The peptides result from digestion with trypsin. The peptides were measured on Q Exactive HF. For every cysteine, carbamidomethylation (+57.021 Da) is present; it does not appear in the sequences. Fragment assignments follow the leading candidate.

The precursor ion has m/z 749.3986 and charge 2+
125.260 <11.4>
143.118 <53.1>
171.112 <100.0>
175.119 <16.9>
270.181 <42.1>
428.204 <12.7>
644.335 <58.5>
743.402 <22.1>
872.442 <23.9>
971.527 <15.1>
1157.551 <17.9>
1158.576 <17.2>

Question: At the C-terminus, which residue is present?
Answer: Arginine (R)

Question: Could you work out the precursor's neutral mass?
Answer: 1496.783 Da [(m/z − 1.00728) × 2].

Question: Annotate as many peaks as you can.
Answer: 175.119 -> y(1); 644.335 -> y(6); 743.402 -> y(7); 872.442 -> y(8); 171.112 -> b(2); 270.181 -> b(3); 143.118 -> a(2)

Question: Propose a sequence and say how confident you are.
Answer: AVVAGEVEVPVGSER
Chance of being right: 0.99

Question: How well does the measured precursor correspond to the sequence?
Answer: The calculated m/z comes out at 749.3990, for an error of -0.6 ppm.